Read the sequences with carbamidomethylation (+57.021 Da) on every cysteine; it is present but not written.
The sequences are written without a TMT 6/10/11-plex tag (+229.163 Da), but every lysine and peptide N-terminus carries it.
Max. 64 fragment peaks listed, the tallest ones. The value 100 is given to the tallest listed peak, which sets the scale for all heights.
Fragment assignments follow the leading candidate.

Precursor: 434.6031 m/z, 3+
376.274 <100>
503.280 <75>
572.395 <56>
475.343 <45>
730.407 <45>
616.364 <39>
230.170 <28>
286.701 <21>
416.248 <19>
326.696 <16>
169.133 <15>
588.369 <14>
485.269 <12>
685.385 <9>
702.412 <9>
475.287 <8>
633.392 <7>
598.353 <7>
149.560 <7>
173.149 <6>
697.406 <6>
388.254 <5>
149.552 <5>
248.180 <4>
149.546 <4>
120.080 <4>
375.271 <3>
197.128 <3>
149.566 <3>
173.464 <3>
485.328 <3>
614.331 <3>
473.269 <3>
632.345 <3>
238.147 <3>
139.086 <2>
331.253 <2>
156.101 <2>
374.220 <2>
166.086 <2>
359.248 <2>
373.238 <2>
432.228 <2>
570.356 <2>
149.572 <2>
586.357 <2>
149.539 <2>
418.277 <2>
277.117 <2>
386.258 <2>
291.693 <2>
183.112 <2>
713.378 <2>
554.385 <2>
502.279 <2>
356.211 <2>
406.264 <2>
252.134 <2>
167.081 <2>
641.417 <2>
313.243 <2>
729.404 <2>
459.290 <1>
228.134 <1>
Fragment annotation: 376.274 = y1 | 503.280 = b2 | 572.395 = y3 | 475.343 = y2 | 730.407 = b4 | 616.364 = b3 | 230.170 = tag ion | 286.701 = y3^2+ | 416.248 = b1 | 169.133 = PV-CO internal | 588.369 = a3 | 485.269 = b2-H2O | 702.412 = a4 | 475.287 = a2 | 598.353 = b3-H2O | 388.254 = a1 | 197.128 = PV internal | 359.248 = y1-NH3 | 713.378 = b4-NH3 | 554.385 = y3-H2O | 228.134 = LN internal
Hits:
1. WSLNPVK | 0.99
Modifications: only the fixed ones
Calculated monoisotopic mass: 1300.7909 Da
Intensity explained: 79%
Species: Chaetomium thermophilum
Residues whose order the peaks leave open: none

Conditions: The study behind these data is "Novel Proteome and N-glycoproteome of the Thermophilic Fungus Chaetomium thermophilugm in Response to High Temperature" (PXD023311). The material is from Thermochaetoides thermophila. Sample details: strain: CGMCC 3.17990; material: mycelium; medium: CCM medium; time: 3 days growth; temperature: 30, 50 and 55 °C mixed in one TMT set; fraction: 10. Proteolysis was carried out with trypsin. MS/MS on Q Exactive Plus, fragmentation by HCD.